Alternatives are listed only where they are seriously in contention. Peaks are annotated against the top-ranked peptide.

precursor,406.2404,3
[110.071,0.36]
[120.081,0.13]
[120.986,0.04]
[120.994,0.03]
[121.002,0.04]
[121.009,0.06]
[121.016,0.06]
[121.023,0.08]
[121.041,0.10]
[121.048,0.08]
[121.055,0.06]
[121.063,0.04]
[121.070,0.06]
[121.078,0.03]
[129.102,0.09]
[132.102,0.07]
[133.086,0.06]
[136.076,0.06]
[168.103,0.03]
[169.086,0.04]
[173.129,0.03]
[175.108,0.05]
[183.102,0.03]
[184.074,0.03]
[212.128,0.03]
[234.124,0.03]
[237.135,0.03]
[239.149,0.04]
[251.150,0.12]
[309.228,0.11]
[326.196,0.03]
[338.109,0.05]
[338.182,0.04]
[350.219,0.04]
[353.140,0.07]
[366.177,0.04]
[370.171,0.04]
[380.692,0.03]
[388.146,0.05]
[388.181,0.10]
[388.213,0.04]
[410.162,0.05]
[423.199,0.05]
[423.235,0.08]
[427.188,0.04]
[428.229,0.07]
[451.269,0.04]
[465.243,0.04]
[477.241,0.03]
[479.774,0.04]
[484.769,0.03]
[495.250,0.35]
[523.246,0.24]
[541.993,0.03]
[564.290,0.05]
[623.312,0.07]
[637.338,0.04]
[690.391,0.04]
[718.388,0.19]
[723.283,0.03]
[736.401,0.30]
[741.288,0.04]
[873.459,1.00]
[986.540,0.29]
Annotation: 873.459 (b8), 110.071 (Imm-H), 736.401 (b7), 986.540 (b9), 718.388 (b7-H2O), 251.150 (b2), 132.102 (y1), 428.229 (b8-H2O^2), 423.199 (b4), 451.269 (internal-LTVH), 338.182 (a3), 350.219 (internal-VHL), 366.177 (b3), 637.338 (b6), 237.135 (internal-VH), 484.769 (b9-H2O^2)
Matches:
* IHDGLTVHLVI - high
Modified residues: none
Chemical formula: C56H93N15O15
Monoisotopic mass: 1215.6976 Da
Intensity explained: 48%
Neutral mass: 1215.699 Da
Residues whose order the peaks leave open: I1-H2, L5-T6

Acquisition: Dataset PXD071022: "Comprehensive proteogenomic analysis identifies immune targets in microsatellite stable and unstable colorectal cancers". The sample is from Homo sapiens. Recorded for this sample: material: primary tumor tissue (colon); clinical group: colorectal adenocarcinoma; extract: HLA class I peptides (W6/32 immunoprecipitation). Enzyme field: none; sample not digested. Note that the instrument was Orbitrap Ascend.